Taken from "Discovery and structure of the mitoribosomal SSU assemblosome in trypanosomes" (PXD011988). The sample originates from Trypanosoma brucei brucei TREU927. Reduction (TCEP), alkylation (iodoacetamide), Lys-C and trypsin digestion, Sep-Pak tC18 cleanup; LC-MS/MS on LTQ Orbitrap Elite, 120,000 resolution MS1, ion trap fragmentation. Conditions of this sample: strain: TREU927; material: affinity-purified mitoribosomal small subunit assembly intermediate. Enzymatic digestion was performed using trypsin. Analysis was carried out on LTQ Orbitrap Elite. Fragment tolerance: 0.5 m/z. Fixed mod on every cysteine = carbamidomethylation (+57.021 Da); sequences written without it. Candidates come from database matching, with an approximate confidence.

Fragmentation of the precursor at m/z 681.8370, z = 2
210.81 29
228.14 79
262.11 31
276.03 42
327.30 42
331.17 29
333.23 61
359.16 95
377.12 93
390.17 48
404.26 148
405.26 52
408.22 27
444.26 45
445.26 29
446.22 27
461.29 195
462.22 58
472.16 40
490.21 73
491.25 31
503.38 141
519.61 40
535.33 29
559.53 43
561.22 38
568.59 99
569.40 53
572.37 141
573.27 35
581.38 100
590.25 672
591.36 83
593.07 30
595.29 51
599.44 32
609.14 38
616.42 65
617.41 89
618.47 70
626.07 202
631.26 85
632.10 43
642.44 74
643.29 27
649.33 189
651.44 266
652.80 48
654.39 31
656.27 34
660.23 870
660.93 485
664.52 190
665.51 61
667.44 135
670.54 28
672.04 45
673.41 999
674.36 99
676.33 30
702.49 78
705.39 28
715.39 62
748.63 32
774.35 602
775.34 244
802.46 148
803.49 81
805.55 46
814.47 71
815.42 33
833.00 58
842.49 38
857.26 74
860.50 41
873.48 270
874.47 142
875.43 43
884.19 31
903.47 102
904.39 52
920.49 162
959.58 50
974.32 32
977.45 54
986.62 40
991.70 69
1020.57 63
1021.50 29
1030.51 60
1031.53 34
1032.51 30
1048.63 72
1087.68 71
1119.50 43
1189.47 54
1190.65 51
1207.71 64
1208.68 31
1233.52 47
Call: CDTIAEGIVAASR, confident
Modified residues: only the fixed ones
Formula: C55H95N17O21S
Precursor mass error: -1.1 ppm
Intensity explained: 28%
Bond coverage: 10 of 12
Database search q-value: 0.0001
Species: Trypanosoma brucei
Measured neutral mass: 1361.659 Da
Stretches of unproven order: C1-D2, S12-R13
Assignments: {"y2+ +SR": 262.11, "y3+ +A": 333.23, "y4+ +A": 404.26, "y5+ +V": 503.38, "y6+ +I": 616.42, "y7+ +G": 673.41, "y8+ +E": 802.46, "y9+ +A": 873.48, "y10+ +I": 986.62, "y11+ +T": 1087.68, "b2+ +CD": 276.03, "b3+ +T": 377.12, "b4+ +I": 490.21, "b5+ +A": 561.22, "b8+ +EGI": 860.50, "b9+ +V": 959.58, "b10+ +A": 1030.51, "b3-H2O+": 359.16, "b4-H2O+": 472.16, "y4+ isotope": 405.26, "b4+ isotope": 491.25, "y7+ isotope": 674.36, "y8+ isotope": 803.49, "y9+ isotope": 874.47, "b10+ isotope": 1031.53}